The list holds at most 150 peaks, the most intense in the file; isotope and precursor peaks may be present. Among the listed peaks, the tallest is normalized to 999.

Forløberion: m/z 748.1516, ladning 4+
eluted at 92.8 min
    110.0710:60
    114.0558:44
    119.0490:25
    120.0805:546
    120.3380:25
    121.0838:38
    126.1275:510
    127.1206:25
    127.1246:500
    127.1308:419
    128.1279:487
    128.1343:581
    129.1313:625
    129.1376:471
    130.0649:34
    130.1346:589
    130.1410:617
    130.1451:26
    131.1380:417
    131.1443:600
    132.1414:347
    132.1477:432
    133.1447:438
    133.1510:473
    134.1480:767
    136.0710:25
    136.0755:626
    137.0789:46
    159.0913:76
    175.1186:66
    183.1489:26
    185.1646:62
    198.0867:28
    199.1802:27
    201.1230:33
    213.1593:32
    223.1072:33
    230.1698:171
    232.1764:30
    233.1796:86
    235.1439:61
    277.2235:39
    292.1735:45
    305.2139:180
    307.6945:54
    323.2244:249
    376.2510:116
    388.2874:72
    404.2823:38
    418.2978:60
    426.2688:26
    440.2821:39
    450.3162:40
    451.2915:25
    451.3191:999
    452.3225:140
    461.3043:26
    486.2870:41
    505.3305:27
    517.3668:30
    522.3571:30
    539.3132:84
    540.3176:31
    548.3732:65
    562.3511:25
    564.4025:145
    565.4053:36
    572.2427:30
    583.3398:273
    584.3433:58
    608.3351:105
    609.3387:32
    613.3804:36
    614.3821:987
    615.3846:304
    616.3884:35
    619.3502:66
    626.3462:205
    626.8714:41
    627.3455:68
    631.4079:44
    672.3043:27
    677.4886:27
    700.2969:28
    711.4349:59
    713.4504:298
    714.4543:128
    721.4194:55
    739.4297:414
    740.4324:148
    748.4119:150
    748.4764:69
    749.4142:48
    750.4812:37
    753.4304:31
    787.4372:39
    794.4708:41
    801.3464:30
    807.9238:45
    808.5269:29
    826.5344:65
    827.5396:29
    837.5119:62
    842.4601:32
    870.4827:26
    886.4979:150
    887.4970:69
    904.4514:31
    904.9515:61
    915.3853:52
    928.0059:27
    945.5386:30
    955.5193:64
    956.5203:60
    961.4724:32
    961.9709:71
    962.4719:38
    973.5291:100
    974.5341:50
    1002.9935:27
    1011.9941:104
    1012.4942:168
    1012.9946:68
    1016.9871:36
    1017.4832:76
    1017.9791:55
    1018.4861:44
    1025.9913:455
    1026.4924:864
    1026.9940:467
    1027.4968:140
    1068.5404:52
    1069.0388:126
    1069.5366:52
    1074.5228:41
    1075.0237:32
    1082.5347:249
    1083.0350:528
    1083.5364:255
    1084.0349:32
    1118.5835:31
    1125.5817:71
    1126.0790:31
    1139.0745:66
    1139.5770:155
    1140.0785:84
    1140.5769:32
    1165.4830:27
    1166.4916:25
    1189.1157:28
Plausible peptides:
1) [+304.2071]-AYSLFSYNTQGRDNELLVYK[+304.2071]	0.99
PTMs: a TMTpro tag on the N-terminus and a TMTpro tag on K20
Bonds covered: 14 of 19
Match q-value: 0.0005
Source protein: Serum amyloid P-component (APCS, P02743)
Residues whose order the peaks leave open: Y7-N8, T9-D13
Fragment annotation:
451.3191 y1
614.3821 y2
307.6945 y2^2
713.4504 y3
826.5344 y4
870.4827 y12^2
376.2510 b1
539.3132 b2
626.3462 b3
739.4297 b4
886.4979 b5
973.5291 b6
904.4514 b13^2
961.4724 b14^2
1025.9913 b15^2
1082.5347 b16^2
1139.0745 b17^2
808.5269 y4-H2O
583.3398 y7-NH3^2
608.3351 b3-H2O
721.4194 b4-H2O
955.5193 b6-H2O
1118.5835 b7-H2O
1016.9871 b15-H2O^2
1017.4832 b15-NH3^2
711.4349 a4
945.5386 a6
185.1646 int(LV-CO)
201.1230 int(SL)
213.1593 int(LV)
120.0805 immonium F
136.0755 immonium Y
305.2139 tag ion
126.1275 reporter
127.1206 reporter
127.1246 reporter
127.1308 reporter
128.1279 reporter
128.1343 reporter
129.1313 reporter
129.1376 reporter
130.1346 reporter
130.1410 reporter
130.1451 reporter
131.1380 reporter
131.1443 reporter
132.1414 reporter
132.1477 reporter
133.1447 reporter
133.1510 reporter
134.1480 reporter
121.0838 immonium F M+1
137.0789 immonium Y M+1
452.3225 y1 M+1
540.3176 b2 M+1
609.3387 b3-H2O M+1
615.3846 y2 M+1
616.3884 y2 M+2
627.3455 b3 M+1
714.4543 y3 M+1
740.4324 b4 M+1
827.5396 y4 M+1
887.4970 b5 M+1
904.9515 b13^2 M+1
956.5203 b6-H2O M+1
961.9709 b14^2 M+1
962.4719 b14^2 M+2
974.5341 b6 M+1
1017.9791 b15-NH3^2 M+1
1018.4861 b15-NH3^2 M+2
1026.4924 b15^2 M+1
1026.9940 b15^2 M+2
1027.4968 b15^2 M+3
1083.0350 b16^2 M+1
1083.5364 b16^2 M+2
1084.0349 b16^2 M+3
1139.5770 b17^2 M+1
1140.0785 b17^2 M+2
1140.5769 b17^2 M+3

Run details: In terms of species, the sample is from Homo sapiens. Peptides were generated by digestion with trypsin. Spectra from Orbitrap Exploris 480, fragmentation method HCD.